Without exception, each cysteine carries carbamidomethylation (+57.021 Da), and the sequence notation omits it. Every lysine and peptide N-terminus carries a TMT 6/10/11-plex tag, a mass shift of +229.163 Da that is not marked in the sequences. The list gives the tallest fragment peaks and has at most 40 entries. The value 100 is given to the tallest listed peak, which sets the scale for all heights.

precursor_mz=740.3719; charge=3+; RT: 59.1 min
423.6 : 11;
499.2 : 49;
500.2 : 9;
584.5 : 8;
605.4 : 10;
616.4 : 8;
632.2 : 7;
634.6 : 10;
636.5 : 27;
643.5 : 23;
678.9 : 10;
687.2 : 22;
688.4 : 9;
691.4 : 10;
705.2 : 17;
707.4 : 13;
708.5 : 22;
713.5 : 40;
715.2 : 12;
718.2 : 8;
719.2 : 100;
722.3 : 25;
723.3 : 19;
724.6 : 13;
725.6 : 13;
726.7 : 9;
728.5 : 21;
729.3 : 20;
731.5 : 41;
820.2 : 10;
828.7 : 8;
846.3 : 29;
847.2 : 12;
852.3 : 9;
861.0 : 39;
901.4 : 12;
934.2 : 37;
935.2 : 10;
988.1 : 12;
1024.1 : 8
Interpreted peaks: 499.2 (y4); 500.2 (y4 13C); 636.5 (y5); 643.5 (y11++); 687.2 (b9++); 691.4 (b3); 731.5 (y6-H2O); 820.2 (b4); 846.3 (y7); 847.2 (y7 13C); 861.0 (b12++); 934.2 (b5); 935.2 (b5 13C)
Ranked matches:
1. QWM(ox)ENPNNNPIHPNLR (prob. 90%)
Elemental formula: C93[13C]4H148N29[15N]O28S | Theoretical neutral mass: 2218.0905 Da | Share of listed intensity explained: 41% | Backbone bonds with an ion: 6 of 15 | Protein match: Aminopeptidase N (ANPEP, P15144) | Residues: 778-793 | Organism: Homo sapiens | Precursor neutral mass: 2218.094 Da | Order taken from the database: Q1-M3, P6-N9, P10-I11, P13-R16

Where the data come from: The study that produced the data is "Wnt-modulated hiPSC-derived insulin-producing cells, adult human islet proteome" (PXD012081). The origin of the sample is Homo sapiens. The enzyme used for digestion was trypsin. Run on Orbitrap Fusion, fragmented with CID. MS2 resolution: low (0.5 m/z tolerance).